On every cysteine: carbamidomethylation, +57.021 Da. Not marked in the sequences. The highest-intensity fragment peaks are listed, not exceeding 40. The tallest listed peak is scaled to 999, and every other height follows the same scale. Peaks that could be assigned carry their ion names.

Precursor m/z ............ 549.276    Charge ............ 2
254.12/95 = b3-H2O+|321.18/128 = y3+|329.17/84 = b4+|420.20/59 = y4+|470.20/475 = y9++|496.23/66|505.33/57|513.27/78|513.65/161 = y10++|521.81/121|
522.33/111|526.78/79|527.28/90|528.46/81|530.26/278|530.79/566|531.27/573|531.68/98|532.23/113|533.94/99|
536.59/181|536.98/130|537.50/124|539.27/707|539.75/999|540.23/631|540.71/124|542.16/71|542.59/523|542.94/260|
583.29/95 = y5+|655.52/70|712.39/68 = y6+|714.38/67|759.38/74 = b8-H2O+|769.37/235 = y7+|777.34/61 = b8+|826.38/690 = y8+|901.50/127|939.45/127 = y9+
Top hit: ASIGGEYVSSK (very strong)
PTMs: none
Chemical formula: C47H76N12O18
Monoisotopic mass: 1096.5401 Da
Intensity explained: 27%
Backbone bonds with an ion: 8 of 10
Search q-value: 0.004
Measured neutral mass: 1096.537 Da
Order not shown by the fragments: S9-K11

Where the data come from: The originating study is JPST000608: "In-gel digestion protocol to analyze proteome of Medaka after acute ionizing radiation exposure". Adult wild-type Medaka were either sham-exposed or acutely exposed to 0.5 Gy of caesium-137 gamma radiation, then dissected 24 h later into carcasses, organs and intestines. Tissue proteomes were compared by SDS-PAGE lane fractionation, in-gel tryptic digestion and LC-MS/MS to find radiation-responsive proteins. Digestion protease: trypsin. Expect fragment mass errors of up to 0.5 m/z.